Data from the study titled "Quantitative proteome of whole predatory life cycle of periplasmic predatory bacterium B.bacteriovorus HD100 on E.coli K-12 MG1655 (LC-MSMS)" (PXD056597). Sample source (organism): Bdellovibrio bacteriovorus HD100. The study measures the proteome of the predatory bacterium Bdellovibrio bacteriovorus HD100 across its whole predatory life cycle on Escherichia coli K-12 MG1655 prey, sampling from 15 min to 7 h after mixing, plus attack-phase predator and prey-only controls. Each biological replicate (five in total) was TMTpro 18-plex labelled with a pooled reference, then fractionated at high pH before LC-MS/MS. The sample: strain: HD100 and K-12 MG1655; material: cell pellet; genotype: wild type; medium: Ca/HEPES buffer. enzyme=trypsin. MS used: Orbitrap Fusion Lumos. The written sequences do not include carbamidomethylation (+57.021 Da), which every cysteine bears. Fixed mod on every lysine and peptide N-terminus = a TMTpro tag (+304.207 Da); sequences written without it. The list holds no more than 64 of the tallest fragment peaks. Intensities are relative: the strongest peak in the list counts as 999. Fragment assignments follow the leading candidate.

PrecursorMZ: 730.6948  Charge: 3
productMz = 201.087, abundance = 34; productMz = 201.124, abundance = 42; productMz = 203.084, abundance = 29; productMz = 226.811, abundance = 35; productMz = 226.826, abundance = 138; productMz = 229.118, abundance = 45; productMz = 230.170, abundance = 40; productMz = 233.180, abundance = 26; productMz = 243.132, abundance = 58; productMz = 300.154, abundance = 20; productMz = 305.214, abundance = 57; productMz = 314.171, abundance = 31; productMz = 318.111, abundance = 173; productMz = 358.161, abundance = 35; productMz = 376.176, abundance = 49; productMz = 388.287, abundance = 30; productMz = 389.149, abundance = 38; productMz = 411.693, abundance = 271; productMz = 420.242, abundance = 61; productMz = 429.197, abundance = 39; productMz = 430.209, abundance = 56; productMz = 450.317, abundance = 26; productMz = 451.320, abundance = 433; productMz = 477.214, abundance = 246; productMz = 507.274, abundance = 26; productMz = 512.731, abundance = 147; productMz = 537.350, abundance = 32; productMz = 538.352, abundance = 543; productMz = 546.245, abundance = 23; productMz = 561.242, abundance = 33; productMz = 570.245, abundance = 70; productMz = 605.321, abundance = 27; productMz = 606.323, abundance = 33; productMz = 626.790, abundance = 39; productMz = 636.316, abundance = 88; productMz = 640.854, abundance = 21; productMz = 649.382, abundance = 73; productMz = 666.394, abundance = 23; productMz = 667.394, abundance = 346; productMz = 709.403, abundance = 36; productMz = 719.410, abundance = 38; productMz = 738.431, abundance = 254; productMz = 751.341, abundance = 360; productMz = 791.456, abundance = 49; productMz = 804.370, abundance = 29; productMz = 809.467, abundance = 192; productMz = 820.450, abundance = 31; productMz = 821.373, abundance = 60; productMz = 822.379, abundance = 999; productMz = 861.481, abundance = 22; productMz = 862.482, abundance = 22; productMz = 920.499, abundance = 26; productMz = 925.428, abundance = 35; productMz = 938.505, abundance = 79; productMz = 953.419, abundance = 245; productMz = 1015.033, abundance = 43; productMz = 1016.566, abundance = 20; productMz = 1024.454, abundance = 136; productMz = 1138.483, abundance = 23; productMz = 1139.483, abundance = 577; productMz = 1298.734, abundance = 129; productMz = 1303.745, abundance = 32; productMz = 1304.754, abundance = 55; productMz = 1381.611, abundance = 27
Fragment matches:
y1: 451.320
y2: 538.352
y3: 667.394
y4: 738.431
y5: 809.467
y6: 938.505
b1: 420.242
b2: 507.274
b3: 636.316
b4: 751.341
b5: 822.379
b6: 953.419
b7: 1024.454
b8: 1139.483
b10: 1381.611
y3-H2O: 649.382
y5-H2O: 791.456
y6-H2O: 920.499
b5-H2O: 804.370
a6: 925.428
int. EA: 201.087
int. DL-CO: 201.124
int. AM: 203.084
int. DL: 229.118
int. LE: 243.132
int. ADL: 300.154
int. LEA: 314.171
int. DAM: 318.111
int. DLE: 358.161
int. DAMA: 389.149
int. ADLE: 429.197
cleaved tag: 305.214
Plausible peptides:
1) DSEDAMADLEAAESK, almost certain, 99%
Modifications: only the fixed ones
Chemical formula: C78[13C]14H150N18[15N]4O36S
Theoretical neutral mass: 2189.0655 Da
Mass error: -1.3 ppm
Matched intensity: 73%
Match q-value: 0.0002
Protein: Type 2 DNA topoisomerase 6 subunit B (top6B, Q6MJB6)
Protein positions: 516-530
Precursor neutral mass: 2189.063 Da